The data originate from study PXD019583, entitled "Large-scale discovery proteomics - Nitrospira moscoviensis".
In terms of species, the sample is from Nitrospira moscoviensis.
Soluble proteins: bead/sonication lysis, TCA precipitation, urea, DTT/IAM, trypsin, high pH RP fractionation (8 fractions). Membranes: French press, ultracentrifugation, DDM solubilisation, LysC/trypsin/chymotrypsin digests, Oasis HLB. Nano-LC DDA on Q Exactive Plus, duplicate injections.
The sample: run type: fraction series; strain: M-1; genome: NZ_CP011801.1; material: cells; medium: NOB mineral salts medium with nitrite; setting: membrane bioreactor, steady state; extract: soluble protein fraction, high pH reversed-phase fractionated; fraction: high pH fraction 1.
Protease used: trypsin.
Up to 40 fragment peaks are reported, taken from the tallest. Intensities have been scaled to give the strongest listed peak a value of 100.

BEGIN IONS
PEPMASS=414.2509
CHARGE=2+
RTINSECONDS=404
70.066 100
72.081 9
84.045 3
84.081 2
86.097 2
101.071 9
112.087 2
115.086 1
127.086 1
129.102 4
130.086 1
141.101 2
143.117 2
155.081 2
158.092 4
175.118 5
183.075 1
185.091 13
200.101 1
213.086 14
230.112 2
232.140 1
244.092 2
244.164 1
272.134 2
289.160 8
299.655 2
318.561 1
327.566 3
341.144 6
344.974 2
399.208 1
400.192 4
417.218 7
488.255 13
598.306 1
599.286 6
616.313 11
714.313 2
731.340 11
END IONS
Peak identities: 244.16 y2 +PK | 129.10 y1-H2O | 130.09 y1-NH3 | 143.12 a2 | 244.09 int AGD | 70.07 immonium P | 72.08 immonium V | 84.08 immonium K-NH3 | 86.10 immonium L/I
Best match: VAGDKLPK (confidence 60%); alternatively something else (confidence 40%)